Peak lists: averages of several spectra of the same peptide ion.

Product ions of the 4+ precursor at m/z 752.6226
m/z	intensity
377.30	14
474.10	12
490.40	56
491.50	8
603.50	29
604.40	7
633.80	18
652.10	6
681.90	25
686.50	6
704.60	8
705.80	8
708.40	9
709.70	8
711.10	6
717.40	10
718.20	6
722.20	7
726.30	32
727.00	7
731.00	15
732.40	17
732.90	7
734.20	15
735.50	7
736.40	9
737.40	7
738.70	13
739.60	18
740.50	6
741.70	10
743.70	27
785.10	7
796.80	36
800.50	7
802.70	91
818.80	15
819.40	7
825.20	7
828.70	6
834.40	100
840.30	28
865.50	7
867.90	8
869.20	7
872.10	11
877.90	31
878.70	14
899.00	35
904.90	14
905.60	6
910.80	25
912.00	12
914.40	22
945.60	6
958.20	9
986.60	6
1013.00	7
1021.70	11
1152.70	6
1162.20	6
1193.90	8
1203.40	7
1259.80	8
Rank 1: FLEM[+15.9949]VLQLTADHGPC[+57.0215]VSGAM[+15.9949]NTIITTR - high, 99%
Molecular formula: C128H211N35O42S3; Theoretical neutral mass: 3006.4613 Da; Protein's organism: Schizosaccharomyces pombe
Explained peaks:
ion	m/z
y4	490.40
y5	603.50
b16²⁺ or y17-H2O²⁺	914.40
y3	377.30
b13²⁺	736.40
b17²⁺	958.20
y4 M+1	491.50
y6	704.60
y5 M+1	604.40
b22²⁺	1203.40
b14²⁺	785.10
y7-H2O	800.50
y6-H2O	686.50
b16-H2O²⁺	905.60
b18²⁺	986.60
b21²⁺	1152.70

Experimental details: The sample was obtained from Schizosaccharomyces pombe. The spectra were recorded with CID fragmentation. Fragment masses are of low resolution, good to about 0.5 m/z.